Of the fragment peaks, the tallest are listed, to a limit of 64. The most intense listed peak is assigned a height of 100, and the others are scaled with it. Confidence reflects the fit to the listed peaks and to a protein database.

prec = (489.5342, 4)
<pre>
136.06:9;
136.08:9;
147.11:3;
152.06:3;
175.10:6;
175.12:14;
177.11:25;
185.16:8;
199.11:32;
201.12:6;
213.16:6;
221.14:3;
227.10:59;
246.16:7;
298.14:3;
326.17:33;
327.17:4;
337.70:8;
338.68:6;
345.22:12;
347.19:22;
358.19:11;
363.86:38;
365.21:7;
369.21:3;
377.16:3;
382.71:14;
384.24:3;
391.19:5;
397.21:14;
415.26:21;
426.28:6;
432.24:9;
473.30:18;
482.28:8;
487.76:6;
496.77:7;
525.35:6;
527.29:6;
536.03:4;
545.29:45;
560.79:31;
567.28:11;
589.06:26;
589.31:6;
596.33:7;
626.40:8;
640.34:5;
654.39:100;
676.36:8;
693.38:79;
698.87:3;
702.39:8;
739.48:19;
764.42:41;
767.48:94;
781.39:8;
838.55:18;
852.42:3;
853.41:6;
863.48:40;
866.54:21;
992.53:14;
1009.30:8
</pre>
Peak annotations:
y1 175.12
y2 246.16
y3 345.22
y4 482.28
y5 596.33
y6 693.38
y6^2 347.19
y7 764.42
y7^2 382.71
y8 863.48
y8^2 432.24
y9 992.53
y9^2 496.77
y10^2 545.29
y10^3 363.86
b4 426.28
b5 525.35
b6 654.39
b7 767.48
b7^2 384.24
b8 866.54
y6-NH3 676.36
y6-NH3^2 338.68
y9-H2O^2 487.76
b9-H2O^2 473.30
a6 626.40
a7 739.48
a8 838.55
internal VL-CO 185.16
internal PE-CO 199.11
internal VL 213.16
internal PE 227.10
internal VPE 326.17
internal PEVA 397.21
Top candidate: GRVLVELVPEVAPNHVAR
Est. probability: 99%
Formula: C87H147N27O24; Bonds covered: 14 of 17; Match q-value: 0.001; Protein match: peptidylprolyl isomerase (CCNA_01654, A0A0H3C747); Protein positions: 51-68; Organism: Caulobacter vibrioides; Observed mass: 1954.108 Da; Residues whose order the peaks leave open: G1-L4

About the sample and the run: Organism(s): Caulobacter vibrioides NA1000. Cells lysed by pressure disruption, TCA/acetone protein precipitation, Lys-C/trypsin digestion, SCX fractionation, Fe-IMAC phosphopeptide enrichment; nano-LC C18 reversed phase, Q Exactive data-dependent MS/MS, positive mode. The peptides result from digestion with trypsin. How were the spectra acquired? On Q Exactive, using HCD.